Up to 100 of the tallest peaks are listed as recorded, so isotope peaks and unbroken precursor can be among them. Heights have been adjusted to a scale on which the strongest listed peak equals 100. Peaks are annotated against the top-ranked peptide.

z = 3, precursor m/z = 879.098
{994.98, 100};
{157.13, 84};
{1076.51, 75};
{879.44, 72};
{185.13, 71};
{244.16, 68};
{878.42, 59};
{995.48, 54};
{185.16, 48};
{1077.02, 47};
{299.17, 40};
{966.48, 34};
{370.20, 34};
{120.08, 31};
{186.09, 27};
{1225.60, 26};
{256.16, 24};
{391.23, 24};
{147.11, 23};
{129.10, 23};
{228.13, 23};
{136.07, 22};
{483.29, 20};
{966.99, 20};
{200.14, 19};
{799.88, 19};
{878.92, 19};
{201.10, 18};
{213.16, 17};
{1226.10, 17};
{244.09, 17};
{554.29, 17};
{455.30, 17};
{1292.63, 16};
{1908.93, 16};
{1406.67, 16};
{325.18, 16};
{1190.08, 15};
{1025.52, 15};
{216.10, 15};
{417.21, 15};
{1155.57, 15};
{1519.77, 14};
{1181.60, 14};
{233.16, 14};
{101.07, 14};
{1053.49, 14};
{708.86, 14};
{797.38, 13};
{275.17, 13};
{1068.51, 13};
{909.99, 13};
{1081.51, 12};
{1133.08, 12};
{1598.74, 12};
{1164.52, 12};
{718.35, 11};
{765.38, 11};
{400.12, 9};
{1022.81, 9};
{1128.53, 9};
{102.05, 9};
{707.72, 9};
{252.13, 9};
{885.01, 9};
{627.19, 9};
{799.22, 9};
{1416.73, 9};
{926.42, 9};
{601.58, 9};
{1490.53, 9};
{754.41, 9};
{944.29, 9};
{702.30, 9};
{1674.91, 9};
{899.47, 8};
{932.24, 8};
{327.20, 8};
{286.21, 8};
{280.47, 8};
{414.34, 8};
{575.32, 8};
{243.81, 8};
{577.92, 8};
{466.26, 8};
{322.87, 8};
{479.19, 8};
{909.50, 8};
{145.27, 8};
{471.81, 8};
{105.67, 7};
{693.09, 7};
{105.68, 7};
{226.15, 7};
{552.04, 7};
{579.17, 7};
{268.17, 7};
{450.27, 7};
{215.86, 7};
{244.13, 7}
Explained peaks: 147.11 -> y1+ +K; 244.16 -> y2+ +P; 391.23 -> y3+ +F; 554.29 -> y4+ +Y; 797.38 -> y6+ +QD; 1155.57 -> y9+ +MVQ; 1292.63 -> y10+ +H; 1406.67 -> y11+ +N; 1519.77 -> y12+ +L; 966.48 -> y16++; 994.98 -> y17++ +G; 1076.51 -> y18++ +Y; 1133.08 -> y19++ +L; 1190.08 -> y20++ +N; 1225.60 -> y21++ +A; 185.13 -> b2+ +AI; 256.16 -> b3+ +A; 370.20 -> b4+ +N; 483.29 -> b5+ +L; 129.10 -> y1-H2O+; 226.15 -> y2-H2O+; 466.26 -> b5-NH3+; 157.13 -> a2+; 455.30 -> a5+; 186.09 -> internal-AN; 200.14 -> internal-NL-CO; 216.10 -> internal-QD-CO; 228.13 -> internal-NL; 244.09 -> internal-QD; 268.17 -> internal-GPL; 299.17 -> internal-IAN; 101.07 -> imm(Q); 120.08 -> imm(F); 136.07 -> imm(Y); 966.99 -> y16++ isotope; 995.48 -> y17++ isotope; 1077.02 -> y18++ isotope; 1226.10 -> y21++ isotope
Top candidate: AIANLYGPLMALNHMVQQDYFPK at M+1 90%
PTMs: none; Cleavages seen: 15 of 22; Species: Homo sapiens; Precursor neutral mass: 2634.272 Da (M+1 peak)

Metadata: The biological source of the sample is Homo sapiens. Protease for the digest: trypsin. Precursor fragmentation: HCD.